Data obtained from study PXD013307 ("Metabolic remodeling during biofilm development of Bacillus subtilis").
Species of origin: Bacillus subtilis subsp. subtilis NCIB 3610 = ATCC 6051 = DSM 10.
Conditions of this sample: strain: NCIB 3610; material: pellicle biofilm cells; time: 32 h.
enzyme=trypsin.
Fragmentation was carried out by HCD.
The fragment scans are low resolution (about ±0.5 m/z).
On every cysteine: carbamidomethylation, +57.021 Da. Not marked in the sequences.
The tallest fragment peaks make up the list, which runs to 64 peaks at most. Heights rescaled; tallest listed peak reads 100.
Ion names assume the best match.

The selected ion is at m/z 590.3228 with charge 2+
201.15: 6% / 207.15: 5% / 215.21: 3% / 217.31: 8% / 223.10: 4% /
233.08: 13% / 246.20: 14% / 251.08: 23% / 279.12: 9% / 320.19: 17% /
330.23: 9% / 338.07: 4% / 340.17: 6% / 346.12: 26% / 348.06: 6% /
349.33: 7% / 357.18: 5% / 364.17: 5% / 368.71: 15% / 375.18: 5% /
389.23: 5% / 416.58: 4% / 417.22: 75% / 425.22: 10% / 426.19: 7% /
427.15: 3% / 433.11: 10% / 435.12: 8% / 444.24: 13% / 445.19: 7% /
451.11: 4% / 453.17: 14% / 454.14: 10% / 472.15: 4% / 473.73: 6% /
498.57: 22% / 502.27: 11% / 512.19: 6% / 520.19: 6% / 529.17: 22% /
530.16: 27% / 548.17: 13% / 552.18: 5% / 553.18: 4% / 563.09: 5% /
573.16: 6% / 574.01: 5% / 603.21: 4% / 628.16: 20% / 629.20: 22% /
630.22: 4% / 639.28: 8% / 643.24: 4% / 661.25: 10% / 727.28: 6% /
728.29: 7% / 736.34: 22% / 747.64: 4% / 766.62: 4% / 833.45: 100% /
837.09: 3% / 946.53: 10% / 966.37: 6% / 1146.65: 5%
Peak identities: {"y2": 246.20, "y3": 375.18, "y4": 472.15, "y5": 529.17, "y6": 628.16, "y7": 727.28, "y7++": 364.17, "b3": 340.17, "b4": 453.17, "b5": 552.18, "y3-H2O": 357.18, "y5-NH3": 512.19, "b2-H2O": 207.15, "b4-H2O": 435.12, "a4": 425.22}
Possible identities:
1. (pyro)-QIDLVVGPEAR - 90%
Mods: cyclisation to pyroglutamate on the N-terminus
Monoisotopic mass: 1178.6295 Da
Precursor mass error: +1.3 ppm
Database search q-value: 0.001
Source protein: Adenine phosphoribosyltransferase (apt, O34443)
Location: 48-58
Species: Bacillus subtilis
Measured neutral mass: 1178.631 Da